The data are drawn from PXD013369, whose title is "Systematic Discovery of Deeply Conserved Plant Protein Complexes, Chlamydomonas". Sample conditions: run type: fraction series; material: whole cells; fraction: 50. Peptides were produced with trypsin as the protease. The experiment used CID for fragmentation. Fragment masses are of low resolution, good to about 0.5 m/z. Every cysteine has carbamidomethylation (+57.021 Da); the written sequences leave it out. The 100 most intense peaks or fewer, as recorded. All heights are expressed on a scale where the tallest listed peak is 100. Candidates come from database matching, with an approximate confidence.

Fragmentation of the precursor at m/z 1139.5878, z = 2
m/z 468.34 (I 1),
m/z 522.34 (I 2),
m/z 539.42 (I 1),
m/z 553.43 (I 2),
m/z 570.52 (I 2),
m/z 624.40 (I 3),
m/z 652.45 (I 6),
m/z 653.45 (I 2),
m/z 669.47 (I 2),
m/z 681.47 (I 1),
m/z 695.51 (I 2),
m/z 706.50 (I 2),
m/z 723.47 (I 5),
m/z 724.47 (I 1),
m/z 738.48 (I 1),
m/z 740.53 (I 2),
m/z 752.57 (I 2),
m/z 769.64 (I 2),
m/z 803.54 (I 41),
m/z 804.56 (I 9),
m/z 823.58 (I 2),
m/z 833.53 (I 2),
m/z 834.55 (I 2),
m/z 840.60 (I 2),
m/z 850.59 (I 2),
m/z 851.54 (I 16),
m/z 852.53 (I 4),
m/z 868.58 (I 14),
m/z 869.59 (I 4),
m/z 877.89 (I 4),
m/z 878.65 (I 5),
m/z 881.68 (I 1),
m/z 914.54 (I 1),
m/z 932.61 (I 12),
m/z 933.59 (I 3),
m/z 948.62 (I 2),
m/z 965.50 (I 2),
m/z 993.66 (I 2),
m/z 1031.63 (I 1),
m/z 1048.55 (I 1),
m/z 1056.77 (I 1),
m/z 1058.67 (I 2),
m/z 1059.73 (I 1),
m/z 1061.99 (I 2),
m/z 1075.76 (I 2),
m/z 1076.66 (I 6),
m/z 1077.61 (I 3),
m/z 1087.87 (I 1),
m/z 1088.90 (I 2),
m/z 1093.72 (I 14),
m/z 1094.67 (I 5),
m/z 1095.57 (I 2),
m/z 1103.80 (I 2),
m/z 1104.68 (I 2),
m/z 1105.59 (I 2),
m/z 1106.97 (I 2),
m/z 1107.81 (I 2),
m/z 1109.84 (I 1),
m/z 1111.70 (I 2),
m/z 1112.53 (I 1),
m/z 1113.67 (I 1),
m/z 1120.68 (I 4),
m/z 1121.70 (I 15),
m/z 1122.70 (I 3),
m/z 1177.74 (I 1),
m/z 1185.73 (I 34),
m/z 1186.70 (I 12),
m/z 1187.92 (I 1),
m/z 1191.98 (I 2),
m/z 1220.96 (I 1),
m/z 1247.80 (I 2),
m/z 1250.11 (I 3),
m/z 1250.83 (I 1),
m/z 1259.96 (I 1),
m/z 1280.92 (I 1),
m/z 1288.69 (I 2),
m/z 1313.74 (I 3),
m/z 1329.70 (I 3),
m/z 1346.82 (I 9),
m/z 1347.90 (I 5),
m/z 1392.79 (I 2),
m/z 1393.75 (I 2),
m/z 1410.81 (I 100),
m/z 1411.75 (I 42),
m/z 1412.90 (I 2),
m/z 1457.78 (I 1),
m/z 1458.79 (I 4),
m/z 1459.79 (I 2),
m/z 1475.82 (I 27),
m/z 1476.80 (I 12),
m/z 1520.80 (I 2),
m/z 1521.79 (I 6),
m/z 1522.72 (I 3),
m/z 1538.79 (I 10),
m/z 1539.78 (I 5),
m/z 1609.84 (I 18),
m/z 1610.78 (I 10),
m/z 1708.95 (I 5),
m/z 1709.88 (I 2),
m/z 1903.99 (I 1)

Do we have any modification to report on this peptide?
Modifications to report: none.

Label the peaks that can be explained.
522.34 (y4), 553.43 (b5-17), 570.52 (b5), 652.45 (b6-17), 653.45 (b6-17 13C), 669.47 (b6), 723.47 (b7-17), 724.47 (b7-17 13C), 803.54 (y7), 804.56 (y7 13C), 850.59 (b8-18), 851.54 (b8-17), 852.53 (b8-17 13C), 868.58 (b8), 869.59 (b8 13C), 932.61 (y8), 933.59 (y8 13C), 1075.76 (b10-18), 1076.66 (b10-17), 1077.61 (b10-17 13C), 1093.72 (b10), 1094.67 (b10 13C), 1185.73 (y11), 1186.70 (y11 13C), 1313.74 (y12), 1329.70 (b13-17), 1346.82 (b13), 1347.90 (b13 13C), 1392.79 (y13-18), 1410.81 (y13), 1411.75 (y13 13C), 1458.79 (b14-17), 1459.79 (b14-17 13C), 1475.82 (b14), 1476.80 (b14 13C), 1521.79 (y14-17), 1522.72 (y14-17 13C), 1538.79 (y14), 1539.78 (y14 13C), 1609.84 (y15), 1610.78 (y15 13C), 1708.95 (y16), 1709.88 (y16 13C)

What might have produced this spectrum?
GVLNWVAQPQPGVEPPSFEAR
Estimated probability: 99%